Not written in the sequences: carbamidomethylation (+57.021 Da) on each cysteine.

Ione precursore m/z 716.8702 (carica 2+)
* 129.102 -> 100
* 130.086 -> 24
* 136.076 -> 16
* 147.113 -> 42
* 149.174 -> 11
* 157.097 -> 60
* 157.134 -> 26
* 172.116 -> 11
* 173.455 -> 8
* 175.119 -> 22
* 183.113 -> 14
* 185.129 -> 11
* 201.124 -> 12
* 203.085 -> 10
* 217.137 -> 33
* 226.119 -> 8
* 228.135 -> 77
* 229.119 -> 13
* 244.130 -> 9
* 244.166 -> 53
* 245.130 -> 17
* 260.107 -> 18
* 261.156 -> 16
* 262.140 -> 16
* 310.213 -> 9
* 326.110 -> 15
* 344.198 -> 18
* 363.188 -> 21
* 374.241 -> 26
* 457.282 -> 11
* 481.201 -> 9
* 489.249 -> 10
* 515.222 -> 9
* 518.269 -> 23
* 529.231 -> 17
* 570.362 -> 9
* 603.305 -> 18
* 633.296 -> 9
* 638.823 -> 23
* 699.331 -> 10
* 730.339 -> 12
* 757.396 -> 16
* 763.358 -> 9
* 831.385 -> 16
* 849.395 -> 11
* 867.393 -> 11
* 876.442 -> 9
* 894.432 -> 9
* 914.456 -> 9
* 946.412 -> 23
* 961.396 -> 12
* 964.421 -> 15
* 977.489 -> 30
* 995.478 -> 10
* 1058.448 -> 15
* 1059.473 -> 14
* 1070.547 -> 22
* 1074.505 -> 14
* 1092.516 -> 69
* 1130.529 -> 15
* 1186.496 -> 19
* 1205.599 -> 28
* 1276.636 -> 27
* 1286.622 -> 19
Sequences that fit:
* GVAIN[Deamidated]TLREDTDK (99%)
PTMs: deamidation on N5 | Monoisotopic mass: 1431.7205 Da | Error: +3.7 ppm | Intensity explained: 53% | Bonds covered: 9 of 12 | Protein's organism: Fusobacterium nucleatum | Order not fixed by the main ion series: G1-V2, R8-D10
Assigned peaks:
  129.102 a2
  130.086 y1-NH3
  147.113 y1
  157.097 b2
  157.134 internal AI-CO
  185.129 internal AI
  201.124 internal IN[Deamidated]-CO
  228.135 b3
  229.119 internal IN[Deamidated]
  244.130 y2-H2O
  262.140 y2
  363.188 y3
  489.249 y8 2+
  603.305 y10 2+
  638.823 y11 2+
  763.358 y6
  876.442 y7
  977.489 y8
  1070.547 b10
  1074.505 y9-H2O
  1092.516 y9
  1205.599 y10
  1276.636 y11
  1286.622 b12

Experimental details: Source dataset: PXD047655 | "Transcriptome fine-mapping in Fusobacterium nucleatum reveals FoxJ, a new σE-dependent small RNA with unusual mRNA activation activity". Sample species: Fusobacterium nucleatum subsp. nucleatum ATCC 23726. Experimental condition: strain: ATCC 23726; material: cells; genome: NZ_CP028109.1. The digest was prepared with trypsin. Recorded with HCD fragmentation (instrument: Orbitrap Fusion).